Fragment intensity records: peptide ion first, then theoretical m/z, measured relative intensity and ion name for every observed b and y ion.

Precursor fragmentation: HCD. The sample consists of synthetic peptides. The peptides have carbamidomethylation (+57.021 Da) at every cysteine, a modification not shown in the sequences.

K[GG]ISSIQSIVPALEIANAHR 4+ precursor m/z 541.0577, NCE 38
175.119	31	y1+
284.651	3	y5++
312.178	14	y2+
341.193	5	y6++
356.229	21	b2+
364.537	9	y10+++
383.215	24	y3+
386.222	5	b6++
405.714	6	y7++
429.738	6	b7++
443.261	13	b3+
462.257	15	y8++
497.258	37	y4+
497.775	16	y9++
530.293	48	b4+
546.301	95	y10++
568.295	100	y5+
595.836	15	y11++
643.377	46	b5+
681.379	82	y6+
771.436	10	b6+
810.422	90	y7+
858.468	26	b7+
923.506	67	y8+
925.523	7	b17++
971.552	9	b8+
994.543	55	y9+
1091.596	82	y10+
1190.664	3	y11+

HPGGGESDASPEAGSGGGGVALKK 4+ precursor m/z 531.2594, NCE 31
147.113	6	y1+
230.168	2	y4++
235.119	18	b2+
268.117	3	b6++
275.208	7	y2+
279.702	1	y5++
308.213	2	y6++
336.724	2	y7++
365.235	4	y8++
369.146	5	b8++
388.292	4	y3+
393.745	5	y9++
404.665	6	b9++
406.183	7	b5+
409.895	52	y14+++
437.261	3	y10++
438.905	6	y15+++
448.181	5	b10++
459.329	13	y4+
465.772	9	y11++
501.291	18	y12++
535.226	14	b6+
558.397	2	y5+
565.812	12	y13++
614.338	100	y14++
622.258	5	b7+
657.854	23	y15++
672.440	3	y7+
693.373	5	y16++
729.462	4	y8+
737.285	28	b8+
750.886	2	y17++
786.483	7	y9+
808.322	22	b9+
873.515	5	y10+
895.354	12	b10+
930.537	10	y11+
1001.574	13	y12+
1130.616	3	y13+

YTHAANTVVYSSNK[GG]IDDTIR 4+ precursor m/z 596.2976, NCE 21
380.175	8	b7++
389.251	2	y3+
429.709	17	b8++
475.904	4	y11+++
479.243	7	b9++
487.767	1	y7++
504.278	5	y4+
508.927	8	y12+++
544.251	1	b5+
544.788	2	y8++
550.934	1	b14+++
560.775	1	b10++
588.304	6	y9++
619.305	15	y5+
631.820	24	y10++
658.294	3	b6+
704.828	3	b13++
713.352	66	y11++
732.389	5	y6+
759.342	29	b7+
762.886	100	y12++
812.420	4	y13++
825.897	4	b14++
858.410	16	b8+
957.479	6	b9+
974.527	2	y7+

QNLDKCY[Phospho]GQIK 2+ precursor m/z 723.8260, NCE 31
147.113	75	y1+
243.109	28	b2+
260.197	38	y2+
445.277	14	y4+
471.220	11	b4+
488.720	44	y7++
530.202	9	b8++
546.233	38	y8++
602.775	13	y9++
659.797	34	y10++
688.307	23	y5+
848.337	100	y6+
976.432	32	y7+
1091.459	39	y8+
1204.543	27	y9+

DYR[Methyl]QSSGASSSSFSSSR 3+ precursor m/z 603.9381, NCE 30
175.119	6	y1+
262.151	5	y2+
279.098	2	b2+
292.145	6	y5++
332.656	1	b5++
349.183	17	y3+
404.683	10	b7++
422.693	3	y8++
436.215	77	y4+
440.201	19	b8++
449.214	6	b3+
466.209	6	y9++
483.717	13	b9++
527.233	2	b10++
577.273	8	b4+
583.283	90	y5+
664.305	12	b5+
670.315	100	y6+
751.337	18	b6+
757.348	84	y7+
766.358	2	y15++
808.358	59	b7+
844.380	52	y8+
879.396	67	b8+
931.412	43	y9+
966.428	27	b9+
1002.449	6	y10+
1053.460	11	b10+
1059.470	5	y11+
1140.492	3	b11+
1227.524	2	b12+

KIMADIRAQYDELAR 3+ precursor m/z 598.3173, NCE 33
175.119	18	y1+
242.186	5	b2+
246.156	1	y2+
359.240	6	y3+
373.227	2	b3+
488.283	15	y4+
559.291	5	b5+
561.289	3	y9++
603.310	2	y5+
617.831	100	y10++
675.344	8	y11++
710.863	16	y12++
766.373	3	y6+
776.383	97	y13++
832.925	46	y14++
894.432	1	y7+
965.469	4	y8+

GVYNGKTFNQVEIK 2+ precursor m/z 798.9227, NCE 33
147.113	100	y1+
157.097	19	b2+
260.197	69	y2+
320.160	22	b3+
389.239	21	y3+
488.308	15	y4+
555.272	20	b10++
582.325	23	y10++
639.346	24	y11++
720.878	31	y12++
877.478	45	y7+
978.525	85	y8+
1109.537	21	b10+
1163.642	33	y10+
1277.685	27	y11+